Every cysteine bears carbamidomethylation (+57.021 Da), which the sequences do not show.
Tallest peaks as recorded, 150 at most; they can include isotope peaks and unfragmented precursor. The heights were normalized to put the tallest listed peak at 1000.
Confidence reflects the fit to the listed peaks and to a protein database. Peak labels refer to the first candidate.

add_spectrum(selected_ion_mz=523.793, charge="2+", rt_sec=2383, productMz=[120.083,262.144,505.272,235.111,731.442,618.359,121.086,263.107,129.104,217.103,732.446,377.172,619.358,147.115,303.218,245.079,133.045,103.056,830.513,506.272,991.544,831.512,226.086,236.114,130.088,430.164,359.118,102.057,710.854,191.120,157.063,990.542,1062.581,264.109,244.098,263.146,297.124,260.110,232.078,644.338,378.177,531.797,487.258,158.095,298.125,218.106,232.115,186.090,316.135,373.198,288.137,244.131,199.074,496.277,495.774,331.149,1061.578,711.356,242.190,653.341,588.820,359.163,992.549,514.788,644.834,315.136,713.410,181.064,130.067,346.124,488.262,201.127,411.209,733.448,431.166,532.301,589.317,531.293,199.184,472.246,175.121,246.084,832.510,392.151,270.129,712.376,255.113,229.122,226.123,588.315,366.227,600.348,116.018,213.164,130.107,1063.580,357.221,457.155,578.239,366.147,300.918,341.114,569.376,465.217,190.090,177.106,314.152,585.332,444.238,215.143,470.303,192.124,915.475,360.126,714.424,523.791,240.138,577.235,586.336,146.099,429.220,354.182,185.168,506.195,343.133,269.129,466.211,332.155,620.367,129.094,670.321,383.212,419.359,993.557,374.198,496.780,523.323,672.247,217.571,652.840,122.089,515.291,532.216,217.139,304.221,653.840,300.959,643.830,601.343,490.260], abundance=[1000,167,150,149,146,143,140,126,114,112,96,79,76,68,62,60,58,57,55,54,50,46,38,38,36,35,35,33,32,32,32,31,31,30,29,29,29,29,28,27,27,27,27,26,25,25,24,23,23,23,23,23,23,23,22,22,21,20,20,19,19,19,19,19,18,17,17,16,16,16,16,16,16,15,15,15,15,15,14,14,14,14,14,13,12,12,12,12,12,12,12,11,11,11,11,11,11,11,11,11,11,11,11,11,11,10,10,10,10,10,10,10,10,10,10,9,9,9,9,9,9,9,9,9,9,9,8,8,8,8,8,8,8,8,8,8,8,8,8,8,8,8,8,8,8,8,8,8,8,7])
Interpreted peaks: 175.12 [y1], 303.22 [y2], 505.27 [y4], 618.36 [y5], 731.44 [y6], 366.23 [y6^2+], 316.14 [b2], 429.22 [b3], 158.10 [y1-NH3], 487.26 [y4-H2O], 244.13 [y4-H2O^2+], 600.35 [y5-H2O], 601.34 [y5-NH3], 714.42 [y6-NH3], 357.22 [y6-H2O^2+], 411.21 [b3-H2O], 102.06 [a1], 288.14 [a2], 514.79 [p-H2O^2+], 523.79 [p^2+], 304.22 [y2 isotope], 488.26 [y4-H2O isotope], 506.27 [y4 isotope], 515.29 [p-H2O^2+ isotope], 619.36 [y5 isotope], 620.37 [y5 2nd isotope], 732.45 [y6 isotope], 733.45 [y6 2nd isotope]
What it could be:
* EWLISDKR [0.99]
Bonds covered: 5 of 7; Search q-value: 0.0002; Protein: Uncharacterized protein (CNY62_02905, A0A291BW23); Organism: Brochothrix thermosphacta; Measured neutral mass: 1045.571 Da
Apparently also in the isolation window: FDENACVIIKDDK, charge 3, m/z 522.93; its peaks: 147.12 [y1], 262.14 [y2], 377.17 [y3], 392.15 [b3], 506.20 [b4], 990.54 [y8], 1061.58 [y9]

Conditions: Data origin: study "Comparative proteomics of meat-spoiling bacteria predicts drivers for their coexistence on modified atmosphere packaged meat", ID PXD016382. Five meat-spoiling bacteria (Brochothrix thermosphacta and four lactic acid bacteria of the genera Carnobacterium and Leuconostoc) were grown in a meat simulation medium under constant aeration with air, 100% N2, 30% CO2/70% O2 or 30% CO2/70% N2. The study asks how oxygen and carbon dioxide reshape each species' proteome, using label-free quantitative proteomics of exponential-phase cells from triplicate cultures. Experimental condition: material: bacterial cells; medium: meat simulation medium; time: exponential growth phase. The protease used was trypsin. Fragmentation: HCD; instrument: Q Exactive HF-X.